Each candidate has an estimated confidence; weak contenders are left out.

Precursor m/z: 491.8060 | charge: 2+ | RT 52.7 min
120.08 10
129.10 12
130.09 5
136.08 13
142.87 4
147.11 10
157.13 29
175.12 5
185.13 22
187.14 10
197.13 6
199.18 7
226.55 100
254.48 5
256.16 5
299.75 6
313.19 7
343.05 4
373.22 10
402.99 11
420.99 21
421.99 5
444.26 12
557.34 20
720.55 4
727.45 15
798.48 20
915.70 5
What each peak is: {"a2": 157.13, "y1": 175.12, "b2": 185.13, "b3": 256.16, "b4": 313.19, "y3": 373.22, "y4": 444.26, "y5": 557.34, "y7": 727.45, "y8": 798.48}
Shortlist:
  ALAGLLAPTR | 99%
Mods: none
Molecular formula: C44H79N13O12
Calculated monoisotopic mass: 981.5971 Da
Precursor error: +0.3 ppm
Intensity explained: 38%
Cleavages seen: 7 of 9
Protein: Methyltransferase domain-containing protein (FOMPIDRAFT_1163729, S8FE81)
Measured neutral mass: 981.597 Da
Stretches of unproven order: A1-L2, P8-T9

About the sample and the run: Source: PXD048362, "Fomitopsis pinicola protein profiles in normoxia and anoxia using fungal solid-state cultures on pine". This sample is of Fomitopsis pinicola origin. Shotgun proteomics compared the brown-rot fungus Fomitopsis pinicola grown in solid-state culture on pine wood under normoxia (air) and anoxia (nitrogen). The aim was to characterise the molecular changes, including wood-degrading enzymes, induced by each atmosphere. enzyme=trypsin. Analysis was carried out on Orbitrap Exploris 480.